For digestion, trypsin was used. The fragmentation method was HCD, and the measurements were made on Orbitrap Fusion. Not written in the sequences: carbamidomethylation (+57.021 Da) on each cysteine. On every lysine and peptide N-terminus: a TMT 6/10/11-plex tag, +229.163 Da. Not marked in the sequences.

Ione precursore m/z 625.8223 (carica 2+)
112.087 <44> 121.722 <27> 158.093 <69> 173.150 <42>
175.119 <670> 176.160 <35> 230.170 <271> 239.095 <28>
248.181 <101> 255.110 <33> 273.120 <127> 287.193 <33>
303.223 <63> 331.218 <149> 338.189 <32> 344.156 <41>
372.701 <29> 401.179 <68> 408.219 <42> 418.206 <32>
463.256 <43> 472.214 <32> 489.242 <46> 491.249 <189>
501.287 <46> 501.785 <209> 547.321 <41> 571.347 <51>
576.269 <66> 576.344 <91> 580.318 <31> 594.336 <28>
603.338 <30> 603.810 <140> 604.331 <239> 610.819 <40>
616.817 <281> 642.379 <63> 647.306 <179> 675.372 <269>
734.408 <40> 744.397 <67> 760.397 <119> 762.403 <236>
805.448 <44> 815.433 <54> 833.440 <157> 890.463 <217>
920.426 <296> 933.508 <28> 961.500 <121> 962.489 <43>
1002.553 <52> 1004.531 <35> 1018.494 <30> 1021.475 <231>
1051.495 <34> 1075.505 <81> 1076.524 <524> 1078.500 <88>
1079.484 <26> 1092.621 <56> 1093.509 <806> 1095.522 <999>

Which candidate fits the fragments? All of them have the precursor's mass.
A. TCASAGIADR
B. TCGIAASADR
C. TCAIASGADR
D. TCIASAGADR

D, namely TCIASAGADR.

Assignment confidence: almost certain
Explained peaks: 112.087 [immonium R-NH3], 158.093 [y1-NH3+], 175.119 [y1+], 230.170 [tag ion], 273.120 [y2-NH3+], 303.223 [a1+], 331.218 [b1+], 344.156 [y3-NH3+], 401.179 [y4-NH3+], 418.206 [y4+], 463.256 [a2+], 472.214 [y5-NH3+], 489.242 [y5+], 491.249 [b2+], 576.269 [y6+], 576.344 [a3+], 604.331 [b3+], 616.817 [prec-H2O++], 647.306 [y7+], 675.372 [b4+], 734.408 [a5+], 744.397 [b5-H2O+], 760.397 [y8+], 762.403 [b5+], 805.448 [a6+], 815.433 [b6-H2O+], 833.440 [b6+], 890.463 [b7+], 920.426 [y9+], 933.508 [a8+], 961.500 [b8+], 1076.524 [b9+]